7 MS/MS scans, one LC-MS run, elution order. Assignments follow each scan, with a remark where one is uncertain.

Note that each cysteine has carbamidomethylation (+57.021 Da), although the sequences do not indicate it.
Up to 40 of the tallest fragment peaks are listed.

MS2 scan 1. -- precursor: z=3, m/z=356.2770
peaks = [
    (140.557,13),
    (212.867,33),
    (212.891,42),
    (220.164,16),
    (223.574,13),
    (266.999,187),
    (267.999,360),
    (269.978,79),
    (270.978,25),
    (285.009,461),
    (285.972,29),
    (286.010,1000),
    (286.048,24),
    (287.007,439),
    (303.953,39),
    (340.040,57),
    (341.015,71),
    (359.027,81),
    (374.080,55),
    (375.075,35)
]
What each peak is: no ion series assigned
Possible sequences: none found

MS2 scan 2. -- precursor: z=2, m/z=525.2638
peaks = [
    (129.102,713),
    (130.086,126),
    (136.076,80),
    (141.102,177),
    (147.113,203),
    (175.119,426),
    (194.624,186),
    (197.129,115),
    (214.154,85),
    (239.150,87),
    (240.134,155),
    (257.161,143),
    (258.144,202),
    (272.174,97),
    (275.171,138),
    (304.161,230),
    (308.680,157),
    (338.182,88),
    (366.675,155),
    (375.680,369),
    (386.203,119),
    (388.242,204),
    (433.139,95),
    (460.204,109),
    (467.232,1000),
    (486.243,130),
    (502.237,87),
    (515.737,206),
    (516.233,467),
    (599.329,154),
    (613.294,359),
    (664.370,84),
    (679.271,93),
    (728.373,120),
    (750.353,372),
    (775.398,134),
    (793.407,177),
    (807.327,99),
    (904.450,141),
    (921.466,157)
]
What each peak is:
* 175.12 = y1 +R
* 338.18 = y2 +Y
* 613.29 = y5 +SST
* 750.35 = y6 +H
* 375.68 = y6^2
* 366.68 = y6-18^2
* 460.20 = y7-17^2
* 272.17 = a2
* 136.08 = immonium Y
Possible sequences:
1. IWHSSTYR, 70%
Apparently also in the isolation window: KQEFLEQK, 2+, precursor 525.29. Ions: y1 147.11, b2 257.16, y2 275.17, b3 386.20, y5 664.37, b6 775.40, y6 793.41, y7 921.47

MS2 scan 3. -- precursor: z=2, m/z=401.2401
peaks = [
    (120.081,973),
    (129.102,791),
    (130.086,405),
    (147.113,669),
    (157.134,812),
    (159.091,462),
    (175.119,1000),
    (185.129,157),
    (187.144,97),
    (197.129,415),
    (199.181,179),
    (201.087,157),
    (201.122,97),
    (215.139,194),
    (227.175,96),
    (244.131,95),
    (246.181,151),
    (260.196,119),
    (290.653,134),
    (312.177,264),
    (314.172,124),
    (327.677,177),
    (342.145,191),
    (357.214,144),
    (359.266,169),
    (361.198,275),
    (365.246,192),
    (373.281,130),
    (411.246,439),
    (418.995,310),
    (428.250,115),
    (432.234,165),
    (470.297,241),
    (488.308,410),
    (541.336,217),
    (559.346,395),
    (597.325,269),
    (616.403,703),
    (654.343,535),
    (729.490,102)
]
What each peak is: no ion series assigned
Possible sequences: unknown

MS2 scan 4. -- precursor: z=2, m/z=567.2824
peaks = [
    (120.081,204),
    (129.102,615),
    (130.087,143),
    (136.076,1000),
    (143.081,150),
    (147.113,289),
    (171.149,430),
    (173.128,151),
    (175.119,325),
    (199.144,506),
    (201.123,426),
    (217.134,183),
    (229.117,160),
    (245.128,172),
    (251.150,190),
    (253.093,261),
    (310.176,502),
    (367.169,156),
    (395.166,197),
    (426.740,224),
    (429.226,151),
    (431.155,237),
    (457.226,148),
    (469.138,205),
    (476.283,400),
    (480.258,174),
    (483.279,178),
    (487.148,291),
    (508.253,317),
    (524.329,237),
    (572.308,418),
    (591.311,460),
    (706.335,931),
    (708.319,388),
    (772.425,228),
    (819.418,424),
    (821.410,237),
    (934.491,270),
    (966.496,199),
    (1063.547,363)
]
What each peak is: no ion series assigned
Possible sequences: unknown
Several fragments fit a peptide of similar m/z: AADHLKPFLDDSTLR, 3+, precursor 566.97. Ions: b2 143.08, y1 175.12, b4 395.17, y4 476.28, b5 508.25, y5 591.31, y6 706.34, y7 819.42, y9 1063.55

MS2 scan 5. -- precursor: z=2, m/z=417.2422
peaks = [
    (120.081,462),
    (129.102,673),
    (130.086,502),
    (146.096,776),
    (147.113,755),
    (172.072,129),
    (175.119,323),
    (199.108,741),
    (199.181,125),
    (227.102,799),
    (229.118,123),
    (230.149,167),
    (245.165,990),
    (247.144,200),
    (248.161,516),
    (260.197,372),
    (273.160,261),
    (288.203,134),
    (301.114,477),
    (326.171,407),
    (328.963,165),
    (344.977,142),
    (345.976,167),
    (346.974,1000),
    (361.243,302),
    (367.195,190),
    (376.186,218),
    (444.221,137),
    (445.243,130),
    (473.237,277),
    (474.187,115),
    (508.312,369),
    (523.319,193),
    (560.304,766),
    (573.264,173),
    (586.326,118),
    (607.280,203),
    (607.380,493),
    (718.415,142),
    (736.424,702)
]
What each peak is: no ion series assigned
Possible sequences: not identified

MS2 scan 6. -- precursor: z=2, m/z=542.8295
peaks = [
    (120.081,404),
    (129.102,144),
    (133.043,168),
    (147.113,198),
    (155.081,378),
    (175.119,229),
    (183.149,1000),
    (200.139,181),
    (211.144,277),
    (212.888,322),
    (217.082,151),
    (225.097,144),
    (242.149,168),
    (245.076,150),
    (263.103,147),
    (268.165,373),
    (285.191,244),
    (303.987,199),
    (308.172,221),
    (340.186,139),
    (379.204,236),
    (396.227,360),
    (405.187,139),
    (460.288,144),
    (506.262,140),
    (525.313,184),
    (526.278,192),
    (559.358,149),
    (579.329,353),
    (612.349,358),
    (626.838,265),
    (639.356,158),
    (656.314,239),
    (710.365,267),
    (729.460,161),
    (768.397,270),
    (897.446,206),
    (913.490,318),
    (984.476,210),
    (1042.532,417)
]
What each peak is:
* 175.12 = y1 +R
* 729.46 = y6
* 242.15 = b2 +LQ
Possible sequences:
1. LQNILSQLR, 35%
Apparently also in the isolation window: VAHSFNCTPIEGMLSHQLK, 4+, precursor 543.02. Ions: y1 147.11, b3 308.17, y4 525.31, y5 612.35, b6 656.31, y8 913.49, y9 1042.53

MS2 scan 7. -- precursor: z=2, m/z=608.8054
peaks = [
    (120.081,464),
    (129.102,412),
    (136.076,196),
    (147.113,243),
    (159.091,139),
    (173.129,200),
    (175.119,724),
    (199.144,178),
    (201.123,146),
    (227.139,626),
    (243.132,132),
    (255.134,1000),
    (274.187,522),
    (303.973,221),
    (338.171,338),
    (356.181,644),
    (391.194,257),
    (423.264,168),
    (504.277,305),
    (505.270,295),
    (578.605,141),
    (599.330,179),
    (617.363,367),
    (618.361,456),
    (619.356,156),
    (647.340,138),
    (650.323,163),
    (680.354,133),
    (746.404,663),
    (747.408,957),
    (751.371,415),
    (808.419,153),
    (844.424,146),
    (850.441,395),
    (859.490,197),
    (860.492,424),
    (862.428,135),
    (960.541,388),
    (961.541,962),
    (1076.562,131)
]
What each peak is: no ion series assigned
Possible sequences: none found

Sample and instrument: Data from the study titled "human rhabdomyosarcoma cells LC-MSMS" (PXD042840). Derived from Homo sapiens. Recorded for this sample: strain: RD cell line; EV-A71 strain H; material: cells; medium: DMEM with 2% FBS; treatment: EV-A71 infection + vehicle (PBS); dose: MOI 0.01; time: 24 h. Enzyme: trypsin. Data were collected with HCD fragmentation on Q Exactive HF.